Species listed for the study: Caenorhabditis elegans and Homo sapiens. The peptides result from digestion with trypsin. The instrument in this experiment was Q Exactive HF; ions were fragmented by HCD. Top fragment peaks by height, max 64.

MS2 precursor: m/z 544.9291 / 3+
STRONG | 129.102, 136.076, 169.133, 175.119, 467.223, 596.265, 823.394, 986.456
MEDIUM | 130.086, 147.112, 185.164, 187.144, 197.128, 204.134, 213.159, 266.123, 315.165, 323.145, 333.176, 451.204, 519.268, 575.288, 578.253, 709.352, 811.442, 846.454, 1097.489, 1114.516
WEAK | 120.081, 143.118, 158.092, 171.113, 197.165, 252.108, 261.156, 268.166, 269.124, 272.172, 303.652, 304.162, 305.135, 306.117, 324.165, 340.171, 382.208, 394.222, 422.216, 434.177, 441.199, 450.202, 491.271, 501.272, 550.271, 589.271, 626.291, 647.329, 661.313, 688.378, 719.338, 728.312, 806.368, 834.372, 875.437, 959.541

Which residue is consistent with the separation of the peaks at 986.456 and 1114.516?
Subtraction gives 128.060, which matches the residue mass of glutamine (Q) (128.059).

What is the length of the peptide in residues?
It contains 13 residues.

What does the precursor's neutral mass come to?
Neutral mass = 3 × (m/z − 1.00728) = 1631.765 Da.

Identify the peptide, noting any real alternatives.
PVANHQYNIEYER
Posterior probability: 99%

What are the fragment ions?
169.133 (a2); 175.119 (y1); 596.265 (y4); 986.456 (y7); 467.223 (y3); 823.394 (y6); 136.076 (Imm-Y); 1114.516 (y8); 197.128 (b2); 709.352 (y5); 519.268 (b5); 315.165 (b6-18^2); 323.145 (int ANH); 451.204 (int ANHQ); 266.123 (int HQ); 1097.489 (y8-17); 578.253 (y4-18); 252.108 (int NH); 491.271 (a5); 647.329 (b6); 143.118 (int VA-28); 382.208 (b4); 806.368 (y6-17); 304.162 (y2); 422.216 (int VANH); 171.113 (int VA); 158.092 (y1-17); 450.202 (y3-17); 268.166 (b3); 324.165 (b6^2); 626.291 (y9^2)

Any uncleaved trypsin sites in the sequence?
No, none.

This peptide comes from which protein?
General transcription factor IIF subunit 2 (GTF2F2, P13984, Homo sapiens), residues 155 to 167.

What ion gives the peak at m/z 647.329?
mz=647.329; ion=b6; description=the first 6 residues (PVANHQ), charge 1+

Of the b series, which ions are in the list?
b2, b3, b4, b5 and b6.